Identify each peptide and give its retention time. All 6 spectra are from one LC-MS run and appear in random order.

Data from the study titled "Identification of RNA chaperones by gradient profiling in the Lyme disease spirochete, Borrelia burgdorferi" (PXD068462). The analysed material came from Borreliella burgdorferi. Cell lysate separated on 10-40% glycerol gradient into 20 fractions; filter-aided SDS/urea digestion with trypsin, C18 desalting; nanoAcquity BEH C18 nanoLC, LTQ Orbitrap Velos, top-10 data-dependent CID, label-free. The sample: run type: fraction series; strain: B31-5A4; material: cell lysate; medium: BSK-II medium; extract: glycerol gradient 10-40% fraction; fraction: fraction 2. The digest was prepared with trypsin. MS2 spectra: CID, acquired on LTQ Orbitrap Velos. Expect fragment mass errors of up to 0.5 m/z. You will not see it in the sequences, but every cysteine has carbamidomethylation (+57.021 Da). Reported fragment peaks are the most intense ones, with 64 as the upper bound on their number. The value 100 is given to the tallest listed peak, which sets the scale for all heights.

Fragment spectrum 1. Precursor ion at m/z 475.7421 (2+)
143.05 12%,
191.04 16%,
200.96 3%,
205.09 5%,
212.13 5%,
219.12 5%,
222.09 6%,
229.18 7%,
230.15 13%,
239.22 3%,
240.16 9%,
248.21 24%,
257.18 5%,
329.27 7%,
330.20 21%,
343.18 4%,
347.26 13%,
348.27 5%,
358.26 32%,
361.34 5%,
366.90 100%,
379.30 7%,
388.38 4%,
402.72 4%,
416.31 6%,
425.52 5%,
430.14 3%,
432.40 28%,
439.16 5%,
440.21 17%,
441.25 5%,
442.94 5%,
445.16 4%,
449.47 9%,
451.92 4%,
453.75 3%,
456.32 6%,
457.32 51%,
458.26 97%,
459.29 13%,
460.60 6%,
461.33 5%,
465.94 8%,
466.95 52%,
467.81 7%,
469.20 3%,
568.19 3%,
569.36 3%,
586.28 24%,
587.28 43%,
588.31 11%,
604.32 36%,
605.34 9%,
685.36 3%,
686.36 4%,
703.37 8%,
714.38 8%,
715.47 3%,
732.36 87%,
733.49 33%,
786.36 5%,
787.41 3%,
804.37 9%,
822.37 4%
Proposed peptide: SMKQPMTK
Confidence: 99%
Peak labels:
  191.04 a2
  219.12 b2
  230.15 y2-H2O
  248.21 y2
  329.27 b3-H2O
  330.20 b3-NH3
  347.26 b3
  366.90 y6++
  379.30 y3
  432.40 y7++
  457.32 b4-H2O
  458.26 b4-NH3 or y4-H2O
  466.95 parent-H2O++
  586.28 y5-H2O
  587.28 y5-NH3
  588.31 y5-NH3 13C
  604.32 y5
  605.34 y5 13C
  685.36 b6-H2O
  686.36 b6-NH3
  703.37 b6
  714.38 y6-H2O
  732.36 y6
  733.49 y6 13C
  786.36 b7-H2O
  804.37 b7
tR = 30.2 min

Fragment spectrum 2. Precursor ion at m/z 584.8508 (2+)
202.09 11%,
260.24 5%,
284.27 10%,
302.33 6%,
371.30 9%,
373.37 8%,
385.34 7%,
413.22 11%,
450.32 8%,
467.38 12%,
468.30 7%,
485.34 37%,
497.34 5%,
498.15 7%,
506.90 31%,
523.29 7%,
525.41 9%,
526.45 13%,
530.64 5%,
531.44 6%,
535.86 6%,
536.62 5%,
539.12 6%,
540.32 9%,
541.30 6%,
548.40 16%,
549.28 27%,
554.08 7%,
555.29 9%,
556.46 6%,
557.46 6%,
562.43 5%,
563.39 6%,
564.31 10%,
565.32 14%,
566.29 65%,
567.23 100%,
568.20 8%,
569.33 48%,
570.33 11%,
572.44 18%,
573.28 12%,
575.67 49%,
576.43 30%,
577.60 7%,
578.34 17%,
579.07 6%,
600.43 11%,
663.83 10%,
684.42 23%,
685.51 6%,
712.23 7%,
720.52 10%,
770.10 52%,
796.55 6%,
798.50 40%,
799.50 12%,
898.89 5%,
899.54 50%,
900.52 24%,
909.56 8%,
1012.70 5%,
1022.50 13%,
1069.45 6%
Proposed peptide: VGITNDPVLLK
Confidence: 99%
Peak labels:
  260.24 y2
  371.30 b4
  373.37 y3
  450.32 y8++
  467.38 b5-H2O
  485.34 b5
  506.90 y9++
  526.45 y10-H2O++
  569.33 y5
  570.33 y5 13C
  575.67 parent-H2O++
  600.43 b6
  684.42 y6
  685.51 y6 13C
  796.55 b8
  798.50 y7
  799.50 y7 13C
  899.54 y8
  900.52 y8 13C
  909.56 b9
  1012.70 y9
  1022.50 b10
tR = 63.0 min

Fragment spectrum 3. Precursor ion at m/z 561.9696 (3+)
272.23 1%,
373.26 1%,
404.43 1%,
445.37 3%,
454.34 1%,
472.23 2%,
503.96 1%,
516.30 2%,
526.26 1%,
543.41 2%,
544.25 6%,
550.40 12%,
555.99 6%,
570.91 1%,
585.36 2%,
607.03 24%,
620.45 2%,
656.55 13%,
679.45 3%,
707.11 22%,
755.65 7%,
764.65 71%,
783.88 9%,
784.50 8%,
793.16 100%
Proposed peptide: VGDTVLYEKYAGAAVK
Confidence: 99%
Peak labels:
  272.23 b3
  373.26 b4
  445.37 y5
  472.23 b5
  516.30 y6
  550.40 y10++
  555.99 parent-H2O+++
  585.36 b6
  607.03 y11++
  656.55 y12++
  679.45 y7
  707.11 y13++
  755.65 y14-H2O++
  764.65 y14++
  783.88 y15-H2O++
  793.16 y15++
tR = 58.2 min

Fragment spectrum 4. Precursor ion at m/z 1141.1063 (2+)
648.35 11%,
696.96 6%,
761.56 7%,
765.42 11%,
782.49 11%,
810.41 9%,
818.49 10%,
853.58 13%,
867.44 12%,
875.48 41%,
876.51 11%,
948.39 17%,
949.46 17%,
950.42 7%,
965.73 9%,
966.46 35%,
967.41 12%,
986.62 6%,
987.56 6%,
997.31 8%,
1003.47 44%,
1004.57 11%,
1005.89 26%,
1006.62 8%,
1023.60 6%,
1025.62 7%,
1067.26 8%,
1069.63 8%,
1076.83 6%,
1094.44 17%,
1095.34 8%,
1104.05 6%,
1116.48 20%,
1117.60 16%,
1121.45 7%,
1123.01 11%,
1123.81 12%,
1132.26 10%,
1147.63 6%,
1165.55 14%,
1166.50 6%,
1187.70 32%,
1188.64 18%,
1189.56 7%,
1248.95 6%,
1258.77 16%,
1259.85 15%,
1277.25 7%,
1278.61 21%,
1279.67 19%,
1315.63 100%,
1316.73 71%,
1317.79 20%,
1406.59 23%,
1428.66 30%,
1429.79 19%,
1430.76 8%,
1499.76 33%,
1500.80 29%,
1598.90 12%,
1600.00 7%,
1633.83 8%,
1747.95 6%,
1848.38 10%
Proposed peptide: GVNPDEAVAIGAAIQGGILTGETK
Confidence: 99%
Peak labels:
  648.35 y6
  761.56 y7
  765.42 b8-NH3
  782.49 b8
  818.49 y8
  853.58 b9
  875.48 y9
  876.51 y9 13C
  948.39 b10-H2O
  966.46 b10
  967.41 b10 13C
  986.62 y10-NH3
  1003.47 y10
  1004.57 y10 13C
  1005.89 y21++
  1023.60 b11
  1094.44 b12
  1095.34 b12 13C
  1116.48 y11
  1117.60 y11 13C
  1132.26 parent-H2O++
  1147.63 b13-H2O
  1165.55 b13
  1166.50 b13 13C
  1187.70 y12
  1188.64 y12 13C
  1258.77 y13
  1259.85 y13 13C
  1278.61 b14
  1279.67 b14 13C
  1315.63 y14
  1316.73 y14 13C
  1406.59 b15
  1428.66 y15
  1429.79 y15 13C
  1499.76 y16
  1500.80 y16 13C
  1598.90 y17
  1600.00 y17 13C
  1633.83 b18
tR = 84.8 min

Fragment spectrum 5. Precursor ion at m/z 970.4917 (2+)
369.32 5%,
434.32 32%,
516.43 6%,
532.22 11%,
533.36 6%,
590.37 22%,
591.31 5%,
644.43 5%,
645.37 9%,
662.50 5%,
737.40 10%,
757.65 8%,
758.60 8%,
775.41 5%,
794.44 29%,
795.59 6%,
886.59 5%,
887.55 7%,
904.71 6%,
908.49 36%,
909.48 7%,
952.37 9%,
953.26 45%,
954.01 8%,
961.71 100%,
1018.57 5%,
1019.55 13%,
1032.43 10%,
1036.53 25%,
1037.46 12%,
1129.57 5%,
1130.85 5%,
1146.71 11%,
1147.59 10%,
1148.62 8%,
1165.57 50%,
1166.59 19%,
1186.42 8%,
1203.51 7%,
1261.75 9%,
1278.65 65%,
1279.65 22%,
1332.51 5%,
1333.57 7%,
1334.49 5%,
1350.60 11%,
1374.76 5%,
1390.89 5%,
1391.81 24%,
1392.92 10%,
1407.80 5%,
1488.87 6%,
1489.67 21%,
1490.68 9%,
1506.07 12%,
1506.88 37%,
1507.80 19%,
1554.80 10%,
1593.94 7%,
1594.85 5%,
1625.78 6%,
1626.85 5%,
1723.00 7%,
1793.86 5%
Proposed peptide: QSVAYILEQNGFGVSEAK
Confidence: 99%
Peak labels:
  369.32 b4-NH3
  434.32 y4
  516.43 y5-NH3
  532.22 b5-NH3
  533.36 y5
  590.37 y6
  591.31 y6 13C
  644.43 b6-H2O
  645.37 b6-NH3
  662.50 b6
  737.40 y7
  775.41 b7
  794.44 y8
  795.59 y8 13C
  886.59 b8-H2O
  887.55 b8-NH3
  908.49 y9
  909.48 y9 13C
  961.71 parent-H2O++
  1018.57 y10-H2O
  1019.55 y10-NH3
  1032.43 b9
  1036.53 y10
  1037.46 y10 13C
  1129.57 b10-NH3
  1146.71 b10
  1165.57 y11
  1166.59 y11 13C
  1203.51 b11
  1278.65 y12
  1279.65 y12 13C
  1333.57 b12-NH3
  1334.49 b12-NH3 13C
  1350.60 b12
  1374.76 y13-NH3
  1391.81 y13
  1392.92 y13 13C
  1407.80 b13
  1488.87 b14-H2O
  1489.67 b14-NH3
  1490.68 b14-NH3 13C
  1506.88 b14
  1507.80 b14 13C
  1554.80 y14
  1593.94 b15
  1594.85 b15 13C
  1625.78 y15
  1626.85 y15 13C
  1723.00 b16
  1793.86 b17
tR = 76.2 min

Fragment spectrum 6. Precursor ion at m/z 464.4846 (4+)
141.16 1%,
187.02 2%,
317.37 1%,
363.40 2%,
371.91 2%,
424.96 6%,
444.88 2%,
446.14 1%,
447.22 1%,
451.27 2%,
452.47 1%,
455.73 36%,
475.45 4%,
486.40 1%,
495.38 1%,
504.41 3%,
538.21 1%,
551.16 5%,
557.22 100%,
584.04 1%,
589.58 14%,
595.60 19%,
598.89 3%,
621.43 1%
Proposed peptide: ADGTRLEYTGIKSDGSGK
Confidence: 99%
Peak labels:
  187.02 b2
  424.96 y9++
  475.45 y10++
  557.22 y11++ or y16+++
  589.58 b11++
  595.60 y17+++
tR = 40.5 min